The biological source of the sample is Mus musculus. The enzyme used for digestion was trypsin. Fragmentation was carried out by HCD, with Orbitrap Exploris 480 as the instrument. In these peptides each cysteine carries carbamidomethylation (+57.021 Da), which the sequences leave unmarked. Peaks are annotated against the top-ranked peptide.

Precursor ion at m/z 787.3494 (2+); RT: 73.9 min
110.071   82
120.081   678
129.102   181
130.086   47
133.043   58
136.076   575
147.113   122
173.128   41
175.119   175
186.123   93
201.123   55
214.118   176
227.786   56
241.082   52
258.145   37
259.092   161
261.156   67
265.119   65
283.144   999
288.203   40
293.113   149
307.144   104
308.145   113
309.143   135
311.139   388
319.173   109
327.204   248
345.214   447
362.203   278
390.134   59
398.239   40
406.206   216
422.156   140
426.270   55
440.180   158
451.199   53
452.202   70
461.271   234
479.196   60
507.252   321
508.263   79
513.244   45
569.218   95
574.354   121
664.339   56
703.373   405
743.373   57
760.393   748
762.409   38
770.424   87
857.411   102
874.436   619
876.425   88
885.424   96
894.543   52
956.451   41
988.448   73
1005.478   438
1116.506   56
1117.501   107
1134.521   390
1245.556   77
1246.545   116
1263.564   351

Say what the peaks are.
175.119 y1 +R, 319.173 y3 +GS, 406.206 y4 +S, 507.252 y5 +T, 703.373 y7 +PV, 760.393 y8 +G, 874.436 y9 +N, 1005.478 y10 +M, 1134.521 y11 +Q(deam), 1263.564 y12 +E, 311.139 b2 +FY, 440.180 b3 +E, 569.218 b4 +Q(deam), 743.373 y8-NH3, 857.411 y9-NH3, 988.448 y10-NH3, 1116.506 y11-H2O, 1117.501 y11-NH3, 1245.556 y12-H2O, 1246.545 y12-NH3, 283.144 a2, 173.128 int VT-CO, 201.123 int VT, 241.082 int EQ(deam)-H2O, 259.092 int EQ(deam), 265.119 int YE-CO, 293.113 int YE, 390.134 int EQ(deam)M, 422.156 int YEQ(deam), 120.081 F immonium, 136.076 Y immonium

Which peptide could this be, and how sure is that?
FYEQ(deam)MNGPVTSGSR
P(correct): 99%

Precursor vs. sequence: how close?
By calculation the m/z is 787.3512, which means an error of -2.3 ppm.

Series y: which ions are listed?
y1, y3, y4, y5, y7, y8, y9, y10, y11 and y12.

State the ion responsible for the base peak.
The peak at m/z 283.144 belongs to a2, i.e. the first 2 residues (FY), charge 1+, minus CO.

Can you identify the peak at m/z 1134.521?
At m/z 1134.521 the ion is y11, which denotes the last 11 residues (QMNGPVTSGSR), charge 1+.